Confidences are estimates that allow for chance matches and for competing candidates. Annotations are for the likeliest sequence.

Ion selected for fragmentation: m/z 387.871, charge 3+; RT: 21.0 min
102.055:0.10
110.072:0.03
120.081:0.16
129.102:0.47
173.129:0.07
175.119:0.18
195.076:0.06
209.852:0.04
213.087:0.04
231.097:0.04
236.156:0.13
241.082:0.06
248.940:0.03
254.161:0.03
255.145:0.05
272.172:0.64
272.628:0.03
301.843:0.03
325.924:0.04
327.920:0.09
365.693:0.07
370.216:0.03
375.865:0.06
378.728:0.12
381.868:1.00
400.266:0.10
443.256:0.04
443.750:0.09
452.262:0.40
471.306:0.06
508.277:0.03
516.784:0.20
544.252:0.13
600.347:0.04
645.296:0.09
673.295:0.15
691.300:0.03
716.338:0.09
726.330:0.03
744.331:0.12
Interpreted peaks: 102.06 a1 | 120.08 F immonium | 175.12 y1 | 231.10 a2 | 236.16 y4^2 | 241.08 b2-H2O | 254.16 y2-H2O | 255.15 y2-NH3 | 272.17 y2 | 272.63 b4-H2O^2 | 301.84 y7^3 | 370.22 y6-NH3^2 | 378.73 y6^2 | 381.87 precursor-H2O^3 | 400.27 y3 | 443.26 y7-H2O^2 | 443.75 y7-NH3^2 | 452.26 y7^2 | 471.31 y4 | 516.78 y8^2 | 544.25 b4-H2O | 600.35 y5 | 673.30 b5-H2O | 691.30 b5 | 744.33 b6-H2O
Peptide: EEFREAKPR (confidence 0.99)
Elemental formula: C50H80N16O16
Share of listed intensity explained: 76%
Organism: Homo sapiens
Measured neutral mass: 1160.591 Da
Order taken from the database: none

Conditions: Source organism: Homo sapiens. Experimental condition: material: cultured breast cancer cells. Peptides were produced with trypsin as the protease. Frag. method: HCD.